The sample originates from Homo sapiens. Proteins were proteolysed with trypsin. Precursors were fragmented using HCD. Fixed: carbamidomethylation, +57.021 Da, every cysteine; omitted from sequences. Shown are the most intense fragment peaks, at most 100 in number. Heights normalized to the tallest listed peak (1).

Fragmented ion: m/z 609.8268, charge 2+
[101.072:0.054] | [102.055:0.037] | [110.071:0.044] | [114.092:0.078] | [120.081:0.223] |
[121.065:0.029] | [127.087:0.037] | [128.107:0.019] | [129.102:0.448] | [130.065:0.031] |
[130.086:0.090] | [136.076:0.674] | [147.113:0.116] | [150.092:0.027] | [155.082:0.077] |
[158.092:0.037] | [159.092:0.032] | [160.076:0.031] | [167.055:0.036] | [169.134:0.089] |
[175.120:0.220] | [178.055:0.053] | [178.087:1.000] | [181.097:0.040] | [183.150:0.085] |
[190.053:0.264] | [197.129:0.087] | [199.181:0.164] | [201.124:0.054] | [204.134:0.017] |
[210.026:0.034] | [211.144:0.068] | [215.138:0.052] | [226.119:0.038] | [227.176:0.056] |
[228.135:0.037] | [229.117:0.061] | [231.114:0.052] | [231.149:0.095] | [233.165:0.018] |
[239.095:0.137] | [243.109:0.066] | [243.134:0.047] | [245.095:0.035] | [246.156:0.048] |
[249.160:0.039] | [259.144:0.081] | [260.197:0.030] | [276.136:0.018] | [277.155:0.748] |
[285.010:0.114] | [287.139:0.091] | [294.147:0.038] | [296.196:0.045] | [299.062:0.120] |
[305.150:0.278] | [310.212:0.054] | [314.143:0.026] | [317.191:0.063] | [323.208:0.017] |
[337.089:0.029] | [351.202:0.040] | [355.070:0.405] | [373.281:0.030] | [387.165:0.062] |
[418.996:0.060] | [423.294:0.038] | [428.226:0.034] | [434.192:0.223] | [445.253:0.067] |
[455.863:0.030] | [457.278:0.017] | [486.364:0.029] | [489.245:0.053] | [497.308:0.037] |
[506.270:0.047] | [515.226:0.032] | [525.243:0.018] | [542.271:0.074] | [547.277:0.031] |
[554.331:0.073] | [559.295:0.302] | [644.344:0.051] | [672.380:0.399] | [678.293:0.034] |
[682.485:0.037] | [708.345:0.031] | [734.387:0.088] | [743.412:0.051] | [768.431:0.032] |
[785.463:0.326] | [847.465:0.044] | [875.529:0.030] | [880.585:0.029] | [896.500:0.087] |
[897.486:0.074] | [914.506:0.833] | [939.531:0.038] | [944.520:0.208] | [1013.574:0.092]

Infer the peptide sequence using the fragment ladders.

With a charge of 2+, the precursor at m/z 609.8268 amounts to 1217.639 Da as a neutral molecule.

Reading from the C-terminal end, the y series starts at water plus a proton (19.018):
y1 175.120: +156.102 = R
y2 246.156: +71.036 = A
y3 317.191: +71.035 = A
y4 445.253: +128.062 = Q
y5 559.295: +114.042 = N
y6 672.380: +113.085 = L/I
y7 785.463: +113.083 = L/I
y8 914.506: +129.043 = E
y9 1013.574: +99.068 = V
MH+ minus the last y ion: 205.07 = Y with the terminal +42.01

From a start of one proton (1.007), the b ions read from the N-terminal end:
b? 305.150: +304.143 = residues left unassigned
b? 434.192: +129.042 = E
b? 547.277: +113.085 = L/I

Peptide match [Acetyl]-YVELINQAAR; calc. mass 1217.640 Da. The ladders do not distinguish L from I.

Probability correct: 99%
Marked peaks:
178.087: a(1)
914.506: y(8)
277.155: a(2)
136.076: imm Y
672.380: y(6)
785.463: y(7)
559.295: y(5)
305.150: b(2)
434.192: b(3)
175.120: y(1)
199.181: int LI-CO
1013.574: y(9)
287.139: b(2)-H2O
896.500: y(8)-H2O
897.486: y(8)-NH3
542.271: y(5)-NH3
445.253: y(4)
243.109: int NQ
317.191: y(3)
229.117: int VE
227.176: int LI
201.124: int VE-CO
101.072: imm Q
215.138: int EL-CO
246.156: y(2)
243.134: int EL
102.055: imm E
158.092: y(1)-NH3
228.135: int IN
428.226: y(4)-NH3
768.431: y(7)-NH3
547.277: b(4)
314.143: int NQA